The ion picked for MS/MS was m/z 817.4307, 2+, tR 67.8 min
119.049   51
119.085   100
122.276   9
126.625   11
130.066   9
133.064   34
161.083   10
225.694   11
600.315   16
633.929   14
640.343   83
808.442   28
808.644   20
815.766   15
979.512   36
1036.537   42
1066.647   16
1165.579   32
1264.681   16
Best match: QLGAVEGPLEPPPSSR (high)
Modified residues: none | Chemical formula: C71H116N20O24 | Calculated mass: 1632.8471 Da | Error: -0.2 ppm | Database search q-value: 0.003 | Residues whose order the peaks leave open: Q1-V5, P8-E10, P11-R16
Ion assignments: y6 640.343 | y10 1036.537 | y9 979.512 | y11 1165.579 | prec-H2O^2+ 808.442

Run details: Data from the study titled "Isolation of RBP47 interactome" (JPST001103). Organism(s): Arabidopsis thaliana. Conditions of this sample: material: leaf; extract: anti-GFP immunoprecipitate, on-bead tryptic digest. Cleaved with trypsin. The data come from LTQ Orbitrap.